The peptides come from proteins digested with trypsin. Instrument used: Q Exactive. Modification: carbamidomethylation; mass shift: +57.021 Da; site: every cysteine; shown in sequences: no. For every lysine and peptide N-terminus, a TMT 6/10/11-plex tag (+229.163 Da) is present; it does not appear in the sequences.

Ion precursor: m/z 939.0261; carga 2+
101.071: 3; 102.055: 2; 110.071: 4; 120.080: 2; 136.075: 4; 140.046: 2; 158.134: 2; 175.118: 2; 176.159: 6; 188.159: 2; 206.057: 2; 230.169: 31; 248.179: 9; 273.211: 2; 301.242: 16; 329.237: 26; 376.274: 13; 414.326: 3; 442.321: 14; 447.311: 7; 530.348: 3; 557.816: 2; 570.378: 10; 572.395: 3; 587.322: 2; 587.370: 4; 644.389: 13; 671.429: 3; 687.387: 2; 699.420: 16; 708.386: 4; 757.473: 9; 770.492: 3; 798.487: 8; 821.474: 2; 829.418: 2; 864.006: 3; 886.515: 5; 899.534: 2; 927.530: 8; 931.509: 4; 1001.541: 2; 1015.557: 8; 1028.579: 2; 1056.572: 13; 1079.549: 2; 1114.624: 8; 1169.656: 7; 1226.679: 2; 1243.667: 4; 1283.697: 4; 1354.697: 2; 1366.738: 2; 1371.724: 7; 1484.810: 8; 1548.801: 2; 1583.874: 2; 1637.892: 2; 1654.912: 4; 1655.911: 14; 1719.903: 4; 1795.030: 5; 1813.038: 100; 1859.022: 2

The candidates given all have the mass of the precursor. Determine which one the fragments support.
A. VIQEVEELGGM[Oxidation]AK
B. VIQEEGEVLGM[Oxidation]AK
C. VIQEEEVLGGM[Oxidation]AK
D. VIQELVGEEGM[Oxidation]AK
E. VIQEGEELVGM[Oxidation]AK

The answer is A. How many b and y ions does each candidate match? 16 for A, 9 for B, 13 for C, 9 for D and 9 for E.

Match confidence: firm
Fragment matches: intact tag 230.169; b1 329.237; b4 699.420; a1 301.242; b2 442.321; y5-CH4SO 644.389; b7 1056.572; y1 376.274; b3 570.378; y6-CH4SO 757.473; b5 798.487; y9-CH4SO 1114.624; y8-CH4SO 1015.557; b6 927.530; y12-CH4SO 1484.810; y2 447.311; b8 1169.656; y11-CH4SO 1371.724; y7-CH4SO 886.515; y10-CH4SO 1243.667; y5 708.386; b10 1283.697; y4-CH4SO 587.370; y3-CH4SO 530.348; a4 671.429; a2 414.326; a5 770.492; immonium Q 101.071; b9 1226.679; b11-CH4SO 1366.738; a7 1028.579; y12 1548.801; y6 821.474; immonium E 102.055; y8 1079.549; a6 899.534